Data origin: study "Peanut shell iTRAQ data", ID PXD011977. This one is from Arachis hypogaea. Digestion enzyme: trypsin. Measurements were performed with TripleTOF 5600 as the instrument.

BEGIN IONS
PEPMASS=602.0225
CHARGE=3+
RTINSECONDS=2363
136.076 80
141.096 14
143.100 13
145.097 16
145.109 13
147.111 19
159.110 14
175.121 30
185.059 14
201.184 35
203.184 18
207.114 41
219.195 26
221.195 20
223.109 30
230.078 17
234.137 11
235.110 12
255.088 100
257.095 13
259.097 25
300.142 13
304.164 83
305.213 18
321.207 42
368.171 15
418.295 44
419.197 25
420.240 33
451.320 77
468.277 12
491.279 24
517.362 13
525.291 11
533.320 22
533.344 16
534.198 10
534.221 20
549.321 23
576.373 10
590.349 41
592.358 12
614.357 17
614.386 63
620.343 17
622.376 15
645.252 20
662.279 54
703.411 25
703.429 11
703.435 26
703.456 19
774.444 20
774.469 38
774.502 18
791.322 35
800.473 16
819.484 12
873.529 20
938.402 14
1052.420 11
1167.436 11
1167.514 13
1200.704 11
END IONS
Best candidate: [iTRAQ8plex]-N[Deamidated]AVLAVMSVYK[iTRAQ8plex]
Confidence in the match: 99%
Modifications: an iTRAQ 8-plex tag on the N-terminus, deamidation on N1 and an iTRAQ 8-plex tag on K11; Monoisotopic mass: 1803.0426 Da; Matched intensity: 26%; Cleavages seen: 9 of 10; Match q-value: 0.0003; Order taken from the database: S8-V9
Marked peaks: {"immonium Y": 136.076, "tag ion": 305.213, "b1": 420.240, "y1": 451.320, "b2": 491.279, "b3": 590.349, "y2": 614.386, "b4": 703.429, "b5": 774.469, "y4": 800.473, "b6": 873.529}